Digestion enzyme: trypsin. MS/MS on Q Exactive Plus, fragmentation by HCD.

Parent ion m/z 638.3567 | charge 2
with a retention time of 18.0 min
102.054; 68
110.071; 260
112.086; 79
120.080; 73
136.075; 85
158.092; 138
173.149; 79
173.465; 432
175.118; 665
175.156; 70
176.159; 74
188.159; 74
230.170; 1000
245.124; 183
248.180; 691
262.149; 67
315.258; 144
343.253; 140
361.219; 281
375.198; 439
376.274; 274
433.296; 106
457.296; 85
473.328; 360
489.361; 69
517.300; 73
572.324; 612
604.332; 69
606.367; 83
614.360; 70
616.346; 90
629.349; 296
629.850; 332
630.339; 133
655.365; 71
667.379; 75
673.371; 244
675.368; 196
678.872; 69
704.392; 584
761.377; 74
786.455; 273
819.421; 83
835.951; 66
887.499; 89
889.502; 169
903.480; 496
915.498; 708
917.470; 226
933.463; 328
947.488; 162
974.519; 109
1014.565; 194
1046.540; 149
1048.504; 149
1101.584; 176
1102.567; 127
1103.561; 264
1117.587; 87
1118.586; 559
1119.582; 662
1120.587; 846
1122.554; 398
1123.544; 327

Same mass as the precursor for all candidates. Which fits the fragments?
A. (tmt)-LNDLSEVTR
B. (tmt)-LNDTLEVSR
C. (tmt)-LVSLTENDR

The peptide is (tmt)-LNDTLEVSR (B). b and y ions that find a matching peak: 8 for A, 13 for B and 4 for C.

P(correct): 0.99
Fragment matches: 230.170 -> whole tag | 915.498 -> b6 | 175.118 -> y1 | 572.324 -> b3 | 704.392 -> y6 | 629.850 -> prec-NH3++ | 933.463 -> y8 | 629.349 -> prec-H2O++ | 361.219 -> y3 | 786.455 -> b5 | 673.371 -> b4 | 1014.565 -> b7 | 245.124 -> y2-NH3 | 315.258 -> a1 | 343.253 -> b1 | 158.092 -> y1-NH3 | 887.499 -> a6 | 457.296 -> b2 | 819.421 -> y7 | 112.086 -> imm R-NH3 | 655.365 -> b4-H2O | 102.054 -> imm E | 262.149 -> y2